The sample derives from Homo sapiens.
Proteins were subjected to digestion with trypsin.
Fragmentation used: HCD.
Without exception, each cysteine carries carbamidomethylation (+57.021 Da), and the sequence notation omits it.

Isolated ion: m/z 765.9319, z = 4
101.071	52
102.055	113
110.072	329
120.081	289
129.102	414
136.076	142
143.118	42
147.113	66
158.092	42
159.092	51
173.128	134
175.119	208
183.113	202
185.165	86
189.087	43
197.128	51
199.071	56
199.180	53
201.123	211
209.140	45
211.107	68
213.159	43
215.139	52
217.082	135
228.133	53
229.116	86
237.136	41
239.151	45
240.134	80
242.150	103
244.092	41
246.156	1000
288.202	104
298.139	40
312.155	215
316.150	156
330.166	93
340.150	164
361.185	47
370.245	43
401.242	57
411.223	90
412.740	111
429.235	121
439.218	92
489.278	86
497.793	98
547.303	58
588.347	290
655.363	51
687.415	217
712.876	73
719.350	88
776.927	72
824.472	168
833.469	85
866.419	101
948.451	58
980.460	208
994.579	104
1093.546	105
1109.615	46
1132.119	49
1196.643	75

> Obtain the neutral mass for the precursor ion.
The calculation (m/z − 1.00728) × 4 returns 3059.698 Da.

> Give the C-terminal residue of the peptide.
Arginine (R).

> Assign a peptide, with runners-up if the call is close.
ISEVLQKLQNEILKDLSDGIHVVKDAR (0.99)

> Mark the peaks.
175.119 = y1 +R; 246.156 = y2 +A; 361.185 = y3 +D; 489.278 = y4 +K; 588.347 = y5 +V; 687.415 = y6 +V; 824.472 = y7 +H; 412.740 = y7 2+; 994.579 = y9 +GI; 497.793 = y9 2+; 1109.615 = y10 +D; 1196.643 = y11 +S; 655.363 = y12 2+ +L; 712.876 = y13 2+ +D; 776.927 = y14 2+ +K; 833.469 = y15 2+ +L; 1132.119 = y20 2+; 201.123 = b2 +IS; 330.166 = b3 +E; 429.235 = b4 +V; 158.092 = y1-NH3; 183.113 = b2-H2O; 312.155 = b3-H2O; 411.223 = b4-H2O; 173.128 = a2; 401.242 = a4; 185.165 = VL-CO internal; 189.087 = SE-CO internal; 199.071 = SE-H2O internal; 209.140 = HV-CO internal; 213.159 = VL internal; 217.082 = SE internal; 237.136 = HV internal; 242.150 = LQ internal; 244.092 = NE internal; 298.139 = SEV-H2O internal; 316.150 = SEV internal; 370.245 = LQK internal; 101.071 = imm. Q; 102.055 = imm. E; 110.072 = imm. H

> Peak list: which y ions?
y1, y2, y3, y4, y5, y6, y7, y9, y10, y11, y12, y13, y14, y15 and y20.

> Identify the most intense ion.
m/z 246.156, ion y2, the last 2 residues (AR), charge 1+.

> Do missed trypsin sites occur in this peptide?
3 in total, after K7, K14 and K24.